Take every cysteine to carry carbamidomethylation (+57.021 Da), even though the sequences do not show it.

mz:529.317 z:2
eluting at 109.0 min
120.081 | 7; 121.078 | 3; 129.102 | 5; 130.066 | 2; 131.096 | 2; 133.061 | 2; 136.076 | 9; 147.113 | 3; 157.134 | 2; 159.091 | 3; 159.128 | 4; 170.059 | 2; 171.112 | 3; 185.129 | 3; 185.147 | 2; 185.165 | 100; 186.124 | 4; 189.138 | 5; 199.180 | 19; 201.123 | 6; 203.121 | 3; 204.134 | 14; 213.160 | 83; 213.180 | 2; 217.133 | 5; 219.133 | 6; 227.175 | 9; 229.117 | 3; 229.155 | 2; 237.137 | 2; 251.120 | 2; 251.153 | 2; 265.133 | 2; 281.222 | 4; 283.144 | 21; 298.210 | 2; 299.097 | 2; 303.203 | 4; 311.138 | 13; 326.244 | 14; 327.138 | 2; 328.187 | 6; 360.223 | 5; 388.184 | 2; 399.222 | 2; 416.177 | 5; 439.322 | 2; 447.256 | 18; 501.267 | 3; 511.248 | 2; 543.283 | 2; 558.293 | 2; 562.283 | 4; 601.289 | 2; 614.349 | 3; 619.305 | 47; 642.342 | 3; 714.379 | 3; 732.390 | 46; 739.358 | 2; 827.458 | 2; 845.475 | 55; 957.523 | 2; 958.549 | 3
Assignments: 129.10 -> y1-H2O, 147.11 -> y1, 171.11 -> int(IG), 185.17 -> a2, 186.12 -> y2-H2O, 199.18 -> int(LL-CO), 204.13 -> y2, 213.16 -> b2, 227.18 -> int(LL), 303.20 -> y3, 326.24 -> b3, 360.22 -> y4, 399.22 -> int(LIGD), 439.32 -> b4, 447.26 -> y5, 562.28 -> y6, 601.29 -> y7-H2O, 619.31 -> y7, 714.38 -> y8-H2O, 732.39 -> y8, 827.46 -> y9-H2O, 845.48 -> y9, 958.55 -> y10
Hits:
  VLLIGDSGVGK	20%
  VIILGDSGVGK	20%
  something unlisted	60%
Precursor neutral mass: 1056.619 Da

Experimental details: The sample was prepared from Physcomitrium patens. Recorded for this sample: material: protonema; treatment: high light; time: 1 h; mixed genotypes: wild type background (plastid roGFP2 sensor line) and gr1 knockout. Peptides were produced with trypsin as the protease. Mass spectrometer: Q Exactive. Fragmentation method: HCD.